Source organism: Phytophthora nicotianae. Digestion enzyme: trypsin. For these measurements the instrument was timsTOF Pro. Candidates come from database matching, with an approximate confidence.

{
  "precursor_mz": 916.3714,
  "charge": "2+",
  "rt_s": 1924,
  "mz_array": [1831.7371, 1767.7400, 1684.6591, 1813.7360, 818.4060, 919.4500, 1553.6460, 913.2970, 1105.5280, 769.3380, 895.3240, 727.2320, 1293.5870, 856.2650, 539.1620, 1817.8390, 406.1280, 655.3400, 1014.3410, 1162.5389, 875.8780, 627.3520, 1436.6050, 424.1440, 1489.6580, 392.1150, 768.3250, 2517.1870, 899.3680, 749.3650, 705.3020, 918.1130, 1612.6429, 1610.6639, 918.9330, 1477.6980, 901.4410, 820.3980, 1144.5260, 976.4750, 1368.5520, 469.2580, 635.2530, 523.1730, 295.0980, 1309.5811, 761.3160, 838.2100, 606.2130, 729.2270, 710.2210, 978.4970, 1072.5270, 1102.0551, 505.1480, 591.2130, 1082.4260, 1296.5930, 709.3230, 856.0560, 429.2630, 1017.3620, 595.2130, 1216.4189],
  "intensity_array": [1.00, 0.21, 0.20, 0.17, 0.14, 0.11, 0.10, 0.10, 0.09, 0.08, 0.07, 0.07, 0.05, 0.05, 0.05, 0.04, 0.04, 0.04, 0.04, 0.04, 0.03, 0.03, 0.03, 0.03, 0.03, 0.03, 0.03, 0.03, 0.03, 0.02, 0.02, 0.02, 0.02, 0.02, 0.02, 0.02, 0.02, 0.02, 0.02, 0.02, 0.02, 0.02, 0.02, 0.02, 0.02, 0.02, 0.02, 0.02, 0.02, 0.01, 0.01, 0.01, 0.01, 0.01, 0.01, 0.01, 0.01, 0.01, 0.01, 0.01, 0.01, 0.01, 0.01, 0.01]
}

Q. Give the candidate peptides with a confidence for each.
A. {"AFLHWYTGEGMDEM(ox)E": 0.98}

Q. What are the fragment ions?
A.
- 295.0980: y2
- 392.1150: int(DEM(ox))
- 406.1280: y3-H2O
- 424.1440: y3
- 469.2580: b4
- 539.1620: y4
- 606.2130: y5-CH4SO
- 655.3400: b5
- 727.2320: y6
- 769.3380: b13²⁺
- 818.4060: b6
- 856.2650: y7
- 901.4410: b7-H2O
- 913.2970: y8
- 919.4500: b7
- 976.4750: b8
- 1014.3410: y9
- 1105.5280: b9
- 1144.5260: b10-H2O
- 1162.5389: b10
- 1293.5870: b11
- 1684.6591: b14
- 1831.7371: parent

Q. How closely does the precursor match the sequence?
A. The calculated m/z is 916.3687, so the error is +2.9 ppm.

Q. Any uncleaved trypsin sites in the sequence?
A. Zero missed sites.